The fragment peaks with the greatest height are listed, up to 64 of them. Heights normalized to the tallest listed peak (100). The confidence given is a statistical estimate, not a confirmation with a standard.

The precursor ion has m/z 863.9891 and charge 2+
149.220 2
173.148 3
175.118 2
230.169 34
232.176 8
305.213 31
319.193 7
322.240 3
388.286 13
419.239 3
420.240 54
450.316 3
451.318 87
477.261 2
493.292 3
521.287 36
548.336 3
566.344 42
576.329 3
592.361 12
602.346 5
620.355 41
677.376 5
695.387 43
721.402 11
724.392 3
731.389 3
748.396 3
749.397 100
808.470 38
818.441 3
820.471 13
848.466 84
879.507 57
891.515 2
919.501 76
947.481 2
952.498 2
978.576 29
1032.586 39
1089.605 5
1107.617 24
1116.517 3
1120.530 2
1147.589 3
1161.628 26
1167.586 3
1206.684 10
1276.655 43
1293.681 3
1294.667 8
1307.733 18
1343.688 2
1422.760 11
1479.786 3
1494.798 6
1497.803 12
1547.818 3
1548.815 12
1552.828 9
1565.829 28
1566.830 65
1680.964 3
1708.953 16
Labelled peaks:
cleaved tag 305.213
b1 420.240
y1 451.318
a2 493.292
b2 521.287
y2-18 548.336
y2 566.344
a3 592.361
b3-18 602.346
b3 620.355
y3-18 677.376
y3 695.387
a4 721.402
b4-18 731.389
b4 749.397
y4 808.470
a5 820.471
b5 848.466
y5 879.507
b6 919.501
y6 978.576
b7 1032.586
y7-18 1089.605
y7 1107.617
b8 1161.628
y8 1206.684
b9 1276.655
y9 1307.733
Top candidate: [TMTpro]-DTVEVALEDK[TMTpro] [confident]
Modifications: a TMTpro tag on the N-terminus and a TMTpro tag on K10
Chemical formula: C63[13C]14H129N13[15N]4O26
Species: Mus musculus
Measured neutral mass: 1725.964 Da
Residues whose order the peaks leave open: none

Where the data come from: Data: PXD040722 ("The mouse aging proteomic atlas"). Source organism: Mus musculus. Protein digestion was performed with trypsin. Run on Orbitrap Fusion Lumos.